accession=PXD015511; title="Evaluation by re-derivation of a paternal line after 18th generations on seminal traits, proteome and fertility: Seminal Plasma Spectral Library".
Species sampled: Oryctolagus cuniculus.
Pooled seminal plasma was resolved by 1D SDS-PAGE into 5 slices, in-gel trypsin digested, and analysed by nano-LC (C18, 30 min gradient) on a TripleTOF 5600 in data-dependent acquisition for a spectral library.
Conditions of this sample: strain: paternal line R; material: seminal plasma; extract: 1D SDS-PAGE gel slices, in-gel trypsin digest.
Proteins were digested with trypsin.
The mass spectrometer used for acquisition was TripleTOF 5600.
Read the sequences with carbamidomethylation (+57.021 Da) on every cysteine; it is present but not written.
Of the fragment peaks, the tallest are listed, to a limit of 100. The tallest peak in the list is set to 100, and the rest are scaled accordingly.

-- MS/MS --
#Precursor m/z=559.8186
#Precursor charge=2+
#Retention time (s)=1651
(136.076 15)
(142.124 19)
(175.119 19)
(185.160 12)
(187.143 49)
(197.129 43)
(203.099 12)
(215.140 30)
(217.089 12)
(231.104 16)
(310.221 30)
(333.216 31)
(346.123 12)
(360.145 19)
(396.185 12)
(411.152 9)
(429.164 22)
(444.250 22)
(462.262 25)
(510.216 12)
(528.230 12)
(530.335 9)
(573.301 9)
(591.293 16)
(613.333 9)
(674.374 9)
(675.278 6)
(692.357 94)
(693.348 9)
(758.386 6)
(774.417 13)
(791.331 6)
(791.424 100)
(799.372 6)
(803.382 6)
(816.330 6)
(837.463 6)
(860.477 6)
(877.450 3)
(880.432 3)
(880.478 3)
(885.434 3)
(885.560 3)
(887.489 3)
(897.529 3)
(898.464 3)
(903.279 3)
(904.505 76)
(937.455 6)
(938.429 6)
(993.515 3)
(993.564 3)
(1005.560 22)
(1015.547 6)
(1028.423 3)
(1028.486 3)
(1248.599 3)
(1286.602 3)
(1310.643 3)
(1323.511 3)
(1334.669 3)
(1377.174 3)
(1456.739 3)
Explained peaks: y_3 333.216, y_4 462.262, y_6 692.357, y_7 791.424, y_8 904.505, y_9 1005.560, b_2 215.140, y_4-H2O 444.250, y_5-H2O 573.301, y_8-NH3 887.489, b_2-H2O 197.129, b_3-H2O 310.221, a_2 187.143, int TEE 360.145
Hits: {"LTLVTEESVK": "confident"}
Modified residues: none; Formula: C49H87N11O18; Calculated monoisotopic mass: 1117.6231 Da; Bond coverage: 6 of 9; Protein: Ectonucleotide pyrophosphatase/phosphodiesterase family member 3 (ENPP3, G1T7E8); Residues: 72-81; Species: Oryctolagus cuniculus; Observed mass: 1117.623 Da